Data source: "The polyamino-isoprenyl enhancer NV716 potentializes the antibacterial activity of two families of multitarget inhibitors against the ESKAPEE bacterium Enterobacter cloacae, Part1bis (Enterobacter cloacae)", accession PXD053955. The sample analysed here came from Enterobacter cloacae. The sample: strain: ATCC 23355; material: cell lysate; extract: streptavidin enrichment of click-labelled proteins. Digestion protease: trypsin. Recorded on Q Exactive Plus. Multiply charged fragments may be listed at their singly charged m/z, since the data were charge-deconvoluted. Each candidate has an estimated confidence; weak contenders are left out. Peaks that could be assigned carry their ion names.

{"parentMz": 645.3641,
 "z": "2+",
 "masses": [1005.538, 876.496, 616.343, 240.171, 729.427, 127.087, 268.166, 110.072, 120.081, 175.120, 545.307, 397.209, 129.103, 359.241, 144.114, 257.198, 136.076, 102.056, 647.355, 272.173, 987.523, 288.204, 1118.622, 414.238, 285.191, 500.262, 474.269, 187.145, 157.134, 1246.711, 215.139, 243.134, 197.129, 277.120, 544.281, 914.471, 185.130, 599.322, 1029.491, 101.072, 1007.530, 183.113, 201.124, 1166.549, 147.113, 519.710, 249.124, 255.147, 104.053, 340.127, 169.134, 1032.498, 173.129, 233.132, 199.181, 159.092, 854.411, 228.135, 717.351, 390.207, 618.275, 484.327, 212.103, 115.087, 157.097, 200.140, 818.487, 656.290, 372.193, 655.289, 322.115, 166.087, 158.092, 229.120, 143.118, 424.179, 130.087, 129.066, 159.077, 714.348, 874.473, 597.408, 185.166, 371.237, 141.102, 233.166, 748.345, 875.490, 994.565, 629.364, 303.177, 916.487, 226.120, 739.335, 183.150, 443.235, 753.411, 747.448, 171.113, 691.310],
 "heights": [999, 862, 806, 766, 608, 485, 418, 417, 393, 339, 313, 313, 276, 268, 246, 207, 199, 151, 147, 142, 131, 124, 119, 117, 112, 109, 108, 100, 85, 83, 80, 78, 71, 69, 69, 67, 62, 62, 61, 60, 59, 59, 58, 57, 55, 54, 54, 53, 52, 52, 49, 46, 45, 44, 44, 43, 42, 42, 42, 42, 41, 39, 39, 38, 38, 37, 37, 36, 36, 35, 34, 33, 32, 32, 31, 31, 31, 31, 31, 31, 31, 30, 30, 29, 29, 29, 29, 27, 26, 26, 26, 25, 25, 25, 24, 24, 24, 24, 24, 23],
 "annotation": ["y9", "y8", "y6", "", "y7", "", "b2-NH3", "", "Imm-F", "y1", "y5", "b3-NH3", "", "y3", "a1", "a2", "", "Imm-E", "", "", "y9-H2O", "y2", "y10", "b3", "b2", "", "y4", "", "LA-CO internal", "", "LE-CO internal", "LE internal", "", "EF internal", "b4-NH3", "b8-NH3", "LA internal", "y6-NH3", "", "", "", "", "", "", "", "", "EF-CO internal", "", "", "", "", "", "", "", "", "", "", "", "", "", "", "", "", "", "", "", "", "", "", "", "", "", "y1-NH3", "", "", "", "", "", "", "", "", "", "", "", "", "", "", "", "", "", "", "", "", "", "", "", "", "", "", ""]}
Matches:
#1 K(carb)LEFLAADALR: 90%
Modified residues: carbamylation on K1; Formula: C58H96N16O17; Bonds covered: 10 of 10; Neutral mass: 1288.714 Da; Order not shown by the fragments: none